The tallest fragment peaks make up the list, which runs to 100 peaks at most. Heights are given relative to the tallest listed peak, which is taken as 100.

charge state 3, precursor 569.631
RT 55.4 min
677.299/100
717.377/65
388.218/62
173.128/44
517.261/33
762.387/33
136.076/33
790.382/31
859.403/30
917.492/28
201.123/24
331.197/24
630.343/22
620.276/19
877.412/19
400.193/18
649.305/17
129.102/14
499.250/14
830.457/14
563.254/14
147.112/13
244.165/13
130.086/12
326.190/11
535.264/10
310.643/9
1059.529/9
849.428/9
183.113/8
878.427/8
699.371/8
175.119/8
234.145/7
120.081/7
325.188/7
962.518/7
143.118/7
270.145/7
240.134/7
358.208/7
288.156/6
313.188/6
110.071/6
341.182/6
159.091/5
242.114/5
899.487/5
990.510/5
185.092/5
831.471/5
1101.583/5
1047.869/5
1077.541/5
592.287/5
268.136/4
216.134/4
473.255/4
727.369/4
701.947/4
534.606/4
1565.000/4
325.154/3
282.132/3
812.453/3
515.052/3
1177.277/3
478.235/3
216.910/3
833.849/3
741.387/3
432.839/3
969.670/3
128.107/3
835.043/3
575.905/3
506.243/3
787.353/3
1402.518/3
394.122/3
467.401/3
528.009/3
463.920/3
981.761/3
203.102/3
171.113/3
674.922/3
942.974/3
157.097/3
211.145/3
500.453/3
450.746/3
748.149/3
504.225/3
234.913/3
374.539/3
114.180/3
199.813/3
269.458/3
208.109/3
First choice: RDAGYGGLSLSIEGPSK (confidence 90%)
PTMs: none | Molecular formula: C73H119N21O26 | Theoretical neutral mass: 1705.8635 Da | Explained intensity: 76% | Bonds covered: 13 of 16 | Taxon: Homo sapiens
What each peak is:
677.299  b7
717.377  y7
388.218  y4
173.128  int. LS-28
517.261  y5
762.387  a8
136.076  Imm-Y
790.382  b8
859.403  b9-18
917.492  y9
201.123  int. LS
331.197  y3
630.343  y6
620.276  b6
877.412  b9
400.193  b4
649.305  a7
129.102  y1-18
499.250  y5-18
830.457  y8
563.254  b5
147.112  y1
130.086  y1-17
535.264  a5
310.643  b6(2+)
1059.529  b11-18
183.113  int. LS-18
699.371  y7-18
234.145  y2
143.118  int. GL-28
270.145  int. SLS-18
288.156  int. SLS
313.188  y3-18
242.114  int. GPS
899.487  y9-18
185.092  int. PS
216.134  y2-18
282.132  b5(2+)
812.453  y8-18
171.113  int. GL
157.097  y3-18(2+)

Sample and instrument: Species of origin: Homo sapiens. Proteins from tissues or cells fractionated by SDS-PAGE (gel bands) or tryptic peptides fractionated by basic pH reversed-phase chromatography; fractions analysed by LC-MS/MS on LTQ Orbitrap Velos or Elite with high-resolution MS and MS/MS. Dissociation method: HCD.